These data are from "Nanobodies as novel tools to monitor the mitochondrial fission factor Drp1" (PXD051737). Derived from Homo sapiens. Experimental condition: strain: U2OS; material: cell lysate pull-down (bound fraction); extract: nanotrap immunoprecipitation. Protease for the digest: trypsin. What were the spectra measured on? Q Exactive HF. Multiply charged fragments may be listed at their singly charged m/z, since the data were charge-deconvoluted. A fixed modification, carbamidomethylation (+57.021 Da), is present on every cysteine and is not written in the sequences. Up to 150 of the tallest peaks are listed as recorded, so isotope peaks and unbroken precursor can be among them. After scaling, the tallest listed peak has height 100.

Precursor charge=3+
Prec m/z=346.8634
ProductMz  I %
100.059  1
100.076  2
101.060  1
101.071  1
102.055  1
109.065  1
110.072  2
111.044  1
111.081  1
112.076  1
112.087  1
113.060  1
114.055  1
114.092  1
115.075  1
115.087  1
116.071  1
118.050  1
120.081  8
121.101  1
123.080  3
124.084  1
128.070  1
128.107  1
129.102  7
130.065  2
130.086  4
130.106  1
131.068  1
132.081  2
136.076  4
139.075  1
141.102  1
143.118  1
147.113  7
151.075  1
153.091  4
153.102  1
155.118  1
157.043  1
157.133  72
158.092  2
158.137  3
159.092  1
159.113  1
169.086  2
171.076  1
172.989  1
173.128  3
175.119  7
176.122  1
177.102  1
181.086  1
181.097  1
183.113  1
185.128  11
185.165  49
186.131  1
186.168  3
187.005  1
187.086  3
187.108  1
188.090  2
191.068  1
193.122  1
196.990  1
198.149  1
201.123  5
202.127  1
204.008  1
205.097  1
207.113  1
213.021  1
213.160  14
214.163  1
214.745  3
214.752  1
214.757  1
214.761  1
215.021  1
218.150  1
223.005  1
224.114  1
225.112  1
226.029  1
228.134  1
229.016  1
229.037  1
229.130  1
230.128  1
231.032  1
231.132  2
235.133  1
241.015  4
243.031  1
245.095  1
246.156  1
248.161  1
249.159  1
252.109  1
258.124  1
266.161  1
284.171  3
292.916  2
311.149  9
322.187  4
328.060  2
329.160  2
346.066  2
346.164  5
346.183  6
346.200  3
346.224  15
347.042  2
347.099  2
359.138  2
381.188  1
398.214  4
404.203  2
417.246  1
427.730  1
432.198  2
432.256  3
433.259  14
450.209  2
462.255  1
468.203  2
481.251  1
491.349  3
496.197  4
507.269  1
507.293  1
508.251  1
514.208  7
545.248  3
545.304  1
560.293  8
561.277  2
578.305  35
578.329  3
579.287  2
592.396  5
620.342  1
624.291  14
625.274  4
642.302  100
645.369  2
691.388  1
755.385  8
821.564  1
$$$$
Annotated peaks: 147.113 y1 +K, 284.171 y2 +H, 398.214 y3 +N, 545.248 y4 +M(+15.99), 642.302 y5 +P, 755.385 y6 +L, 427.730 y7(2+) +V, 185.128 b2 +AI, 129.102 y1-18, 130.086 y1-17, 266.161 y2-18, 381.188 y3-17, 481.251 y4-64, 578.305 y5-64, 625.274 y5-17, 691.388 y6-64, 157.133 a2, 185.165 int IV-28, 213.160 int IV, 224.114 int NH-28, 245.095 int PM(+15.99), 252.109 int NH, 359.138 int PM(+15.99)N, 496.197 int PM(+15.99)NH, 110.072 H immonium, 130.106 y1-18 iso1, 158.137 a2 iso1, 186.131 b2 iso1, 186.168 int IV-28 iso1, 214.163 int IV iso1
ID: AIVLPM(+15.99)NHK
Probability correct: 0.99
Mods: oxidation on M6; Formula: C46H79N13O12S; Calculated mass: 1037.5692 Da; Explained intensity: 58%; Bond coverage: 7 of 8; Protein: 26S proteasome regulatory subunit 6A (PSMC3, P17980); Species: Homo sapiens; Precursor neutral mass: 1037.568 Da; Residues the ladder does not order: A1-I2